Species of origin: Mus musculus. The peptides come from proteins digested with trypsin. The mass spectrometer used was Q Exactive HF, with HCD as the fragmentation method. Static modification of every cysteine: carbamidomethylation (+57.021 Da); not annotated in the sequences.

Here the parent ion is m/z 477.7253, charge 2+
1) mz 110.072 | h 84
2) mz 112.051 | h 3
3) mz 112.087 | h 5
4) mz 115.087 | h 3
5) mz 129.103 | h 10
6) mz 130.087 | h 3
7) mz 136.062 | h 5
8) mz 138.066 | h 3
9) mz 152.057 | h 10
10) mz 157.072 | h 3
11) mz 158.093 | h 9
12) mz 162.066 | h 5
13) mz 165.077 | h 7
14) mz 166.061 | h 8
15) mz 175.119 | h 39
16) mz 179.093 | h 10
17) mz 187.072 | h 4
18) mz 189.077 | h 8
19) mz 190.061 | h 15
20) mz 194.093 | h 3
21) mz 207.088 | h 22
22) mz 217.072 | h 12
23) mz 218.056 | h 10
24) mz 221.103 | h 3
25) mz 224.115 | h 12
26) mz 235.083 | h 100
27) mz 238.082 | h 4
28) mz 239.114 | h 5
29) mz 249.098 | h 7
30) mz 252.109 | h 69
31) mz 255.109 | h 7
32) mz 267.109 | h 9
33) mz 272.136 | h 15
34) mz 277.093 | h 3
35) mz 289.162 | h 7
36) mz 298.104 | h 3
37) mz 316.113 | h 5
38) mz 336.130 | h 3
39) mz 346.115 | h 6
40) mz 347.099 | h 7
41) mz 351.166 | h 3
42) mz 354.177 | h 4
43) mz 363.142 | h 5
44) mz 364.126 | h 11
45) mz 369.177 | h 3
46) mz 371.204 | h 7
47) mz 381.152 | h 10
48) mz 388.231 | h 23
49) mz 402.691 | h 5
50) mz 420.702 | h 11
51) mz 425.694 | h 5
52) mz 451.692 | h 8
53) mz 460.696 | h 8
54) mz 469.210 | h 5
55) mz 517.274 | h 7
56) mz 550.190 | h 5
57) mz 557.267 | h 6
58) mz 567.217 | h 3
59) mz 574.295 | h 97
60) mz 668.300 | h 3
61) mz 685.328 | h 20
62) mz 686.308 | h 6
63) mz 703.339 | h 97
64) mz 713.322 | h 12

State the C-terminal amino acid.
That is arginine (R).

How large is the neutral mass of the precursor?
Take the m/z, subtract 1.00728, multiply what remains by 2, and you get 953.436 Da.

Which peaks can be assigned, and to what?
110.072: imm(H), 112.087: imm(R-NH3), 158.093: y1-NH3, 175.119: y1, 187.072: int. EG, 224.115: a2, 235.083: b2-NH3, 239.114: int. HE-CO, 249.098: int. HE-H2O, 252.109: b2, 267.109: int. HE, 272.136: y2-NH3, 289.162: y2, 298.104: int. EGE-H2O, 316.113: int. EGE, 363.142: b3-H2O, 364.126: b3-NH3, 371.204: y3-NH3, 381.152: b3, 388.231: y3, 420.702: y7 2+, 469.210: precursor-NH3 2+, 517.274: y4, 550.190: b5-NH3, 557.267: y5-NH3, 567.217: b5, 574.295: y5, 685.328: y6-H2O, 686.308: y6-NH3, 703.339: y6

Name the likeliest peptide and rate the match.
NHEGEVNR
P(correct): 99%

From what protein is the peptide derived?
Histone-binding protein RBBP4 (Rbbp4, Q60972), residues 122 to 129; the same sequence is also encoded elsewhere (other genes: 1).

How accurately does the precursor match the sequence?
Calculated m/z 477.7230 implies an error of +4.8 ppm.